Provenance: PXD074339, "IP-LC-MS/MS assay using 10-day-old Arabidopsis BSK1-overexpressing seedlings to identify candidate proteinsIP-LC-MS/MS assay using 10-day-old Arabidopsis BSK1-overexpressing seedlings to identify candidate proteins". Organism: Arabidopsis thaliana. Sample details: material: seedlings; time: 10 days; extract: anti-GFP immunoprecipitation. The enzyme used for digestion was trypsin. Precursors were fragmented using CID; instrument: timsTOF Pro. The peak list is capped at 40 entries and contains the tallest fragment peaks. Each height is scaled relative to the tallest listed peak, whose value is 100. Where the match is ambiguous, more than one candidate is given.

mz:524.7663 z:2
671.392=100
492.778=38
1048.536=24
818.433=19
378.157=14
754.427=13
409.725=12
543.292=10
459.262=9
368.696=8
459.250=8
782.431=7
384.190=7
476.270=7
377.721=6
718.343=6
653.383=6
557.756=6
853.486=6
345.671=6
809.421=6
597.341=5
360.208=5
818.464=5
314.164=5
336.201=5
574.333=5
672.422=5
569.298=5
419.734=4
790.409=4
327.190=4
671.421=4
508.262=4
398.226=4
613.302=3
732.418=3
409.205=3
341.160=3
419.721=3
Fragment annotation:
y5	574.333
y6 +P	671.392
y6++	336.201
y7 +M[Oxidation]	818.433
y7++	409.725
y8++ +V	459.250
b3 +MVM[Oxidation]	378.157
y6-H2O	653.383
y6-H2O++	327.190
y7-CH4SO	754.427
y7-CH4SO++	377.721
prec-CH4SO++	492.778
prec	1048.536
Top hit: MVM[Oxidation]PGDRVK
Match confidence: 99%
Mods: oxidation on M3; Precursor mass error: -2.4 ppm; Intensity explained: 64%; Neutral mass: 1047.518 Da; Order not fixed by the main ion series: G5-K9